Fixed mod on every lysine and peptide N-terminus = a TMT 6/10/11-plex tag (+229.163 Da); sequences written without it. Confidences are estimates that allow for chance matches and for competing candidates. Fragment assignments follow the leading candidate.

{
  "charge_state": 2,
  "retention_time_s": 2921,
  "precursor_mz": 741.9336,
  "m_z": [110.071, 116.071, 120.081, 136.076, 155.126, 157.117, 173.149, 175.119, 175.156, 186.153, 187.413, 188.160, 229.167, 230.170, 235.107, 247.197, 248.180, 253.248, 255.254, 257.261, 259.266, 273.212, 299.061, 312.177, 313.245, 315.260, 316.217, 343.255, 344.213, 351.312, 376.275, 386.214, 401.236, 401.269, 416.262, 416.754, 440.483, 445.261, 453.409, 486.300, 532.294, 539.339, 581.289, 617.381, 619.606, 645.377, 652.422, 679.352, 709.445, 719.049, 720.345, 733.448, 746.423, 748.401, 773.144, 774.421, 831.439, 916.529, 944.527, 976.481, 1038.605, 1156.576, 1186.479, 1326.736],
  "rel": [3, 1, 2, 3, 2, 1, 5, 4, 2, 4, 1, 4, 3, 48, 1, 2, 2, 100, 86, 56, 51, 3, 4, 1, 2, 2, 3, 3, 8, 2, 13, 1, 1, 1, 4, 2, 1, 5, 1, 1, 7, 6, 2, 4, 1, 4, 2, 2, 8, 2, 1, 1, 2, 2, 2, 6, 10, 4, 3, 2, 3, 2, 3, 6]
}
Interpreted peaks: Imm-Y at 136.08; tag ion at 230.17; a1 at 316.22; b1 at 344.21; y1 at 376.28; b2 at 445.26; b3 at 532.29; y2 at 539.34; a4 at 617.38; b4 at 645.38; y3 at 652.42; y4 at 709.45; a5 at 746.42; b5 at 774.42; b6 at 831.44; a7 at 916.53; b7 at 944.53; y7 at 1038.61
Sequences that fit:
- NTSLEGLYK | firm, 99%
Mods: only the fixed ones; Formula: C61[13C]8H113N13[15N]2O20; Theoretical neutral mass: 1481.8495 Da; Precursor error: +2.1 ppm; Backbone bonds with an ion: 8 of 8; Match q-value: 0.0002; Source protein: Puromycin-sensitive aminopeptidase (KIW84_070865, A0A9D4ZV57); Residues: 200-208; Species: Pisum sativum

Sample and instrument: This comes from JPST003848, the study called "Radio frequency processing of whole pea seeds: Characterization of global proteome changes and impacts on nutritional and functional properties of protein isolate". The sample was taken from Lathyrus oleraceus subsp. oleraceus. The sample: material: seed protein isolate. Protease for the digest: trypsin. Instrument: Q Exactive.